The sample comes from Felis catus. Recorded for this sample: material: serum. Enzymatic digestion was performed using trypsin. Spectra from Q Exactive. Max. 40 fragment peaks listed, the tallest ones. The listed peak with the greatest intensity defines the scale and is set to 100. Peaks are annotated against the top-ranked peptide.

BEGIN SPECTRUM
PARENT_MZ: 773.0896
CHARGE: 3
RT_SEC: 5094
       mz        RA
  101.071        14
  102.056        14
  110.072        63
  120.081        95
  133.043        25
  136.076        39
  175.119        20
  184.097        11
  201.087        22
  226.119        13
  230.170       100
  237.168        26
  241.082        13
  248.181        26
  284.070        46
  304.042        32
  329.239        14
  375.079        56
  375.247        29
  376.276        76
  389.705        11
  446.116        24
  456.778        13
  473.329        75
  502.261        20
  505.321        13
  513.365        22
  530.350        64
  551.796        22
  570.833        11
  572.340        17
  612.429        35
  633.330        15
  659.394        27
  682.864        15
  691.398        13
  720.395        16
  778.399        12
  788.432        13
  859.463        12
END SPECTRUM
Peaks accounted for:
376.276 → y1
505.321 → y2
691.398 → y3
329.239 → b1
513.365 → b3
612.429 → b4
375.247 → b5 2+
456.778 → b6 2+
570.833 → b8 2+
101.071 → Imm-Q
102.056 → Imm-E
110.072 → Imm-H
136.076 → Imm-Y
230.170 → whole tag
Suggested sequence: [TMT6plex]-VIAVHYLDQTEQWEK[TMT6plex] (prob. 99%)
Modified residues: a TMT 6/10/11-plex tag on the N-terminus and a TMT 6/10/11-plex tag on K15
Calculated monoisotopic mass: 2316.2520 Da
Intensity explained: 39%
Protein: Complement C3 (C3, A0ABI8ASK7)
Protein positions: 1023-1037
Protein's organism: Felis catus
Neutral mass: 2316.247 Da
Specificity: one end was not made by the enzyme